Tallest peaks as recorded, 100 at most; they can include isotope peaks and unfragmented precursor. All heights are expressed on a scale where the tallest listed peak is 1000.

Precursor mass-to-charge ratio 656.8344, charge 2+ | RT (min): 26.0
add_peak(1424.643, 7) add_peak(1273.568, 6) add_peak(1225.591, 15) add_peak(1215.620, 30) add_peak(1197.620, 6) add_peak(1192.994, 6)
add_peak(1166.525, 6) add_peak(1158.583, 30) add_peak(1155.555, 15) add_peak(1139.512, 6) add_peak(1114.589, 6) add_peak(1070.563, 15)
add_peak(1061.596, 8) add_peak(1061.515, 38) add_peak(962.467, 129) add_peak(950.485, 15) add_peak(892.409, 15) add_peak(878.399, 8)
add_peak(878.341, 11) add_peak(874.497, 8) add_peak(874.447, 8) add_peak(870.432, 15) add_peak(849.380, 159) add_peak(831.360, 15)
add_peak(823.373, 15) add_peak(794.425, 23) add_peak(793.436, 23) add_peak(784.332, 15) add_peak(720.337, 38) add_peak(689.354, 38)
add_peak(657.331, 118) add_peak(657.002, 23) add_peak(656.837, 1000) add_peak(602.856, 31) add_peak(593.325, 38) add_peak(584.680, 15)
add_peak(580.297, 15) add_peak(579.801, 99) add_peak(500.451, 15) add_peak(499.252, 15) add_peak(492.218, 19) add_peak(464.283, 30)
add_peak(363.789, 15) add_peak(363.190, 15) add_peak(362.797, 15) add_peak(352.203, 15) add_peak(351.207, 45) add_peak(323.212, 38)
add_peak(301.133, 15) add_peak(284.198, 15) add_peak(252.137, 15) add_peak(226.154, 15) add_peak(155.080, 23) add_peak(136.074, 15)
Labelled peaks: b2 = 155.080, b3 = 252.137, b4 = 351.207, y3 = 363.190, b5 = 464.283, y10++ = 579.801, y10++ isotope = 580.297, b6 = 593.325, p++ = 656.837, y6 = 720.337, y7-H2O = 831.360, y7 = 849.380, b9 = 950.485, y8 = 962.467, y9 = 1061.515, y10 = 1158.583, y11-H2O = 1197.620, y11 = 1215.620
Match: PGPVIEEVESEK 0.99
Mods: none; Precursor error: -1.2 ppm; Intensity explained: 73%; Bond coverage: 7 of 11; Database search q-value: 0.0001; Measured neutral mass: 1311.654 Da; Residues whose order the peaks leave open: E7-E9, S10-K12

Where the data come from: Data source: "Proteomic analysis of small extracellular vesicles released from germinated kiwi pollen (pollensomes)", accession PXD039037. The origin of the sample is Actinidia chinensis. Recorded for this sample: material: extracellular vesicles from pollen; treatment: germinated pollen; medium: germination medium (10% sucrose, boric acid, calcium nitrate). The peptides result from digestion with trypsin. Measured on TripleTOF 6600.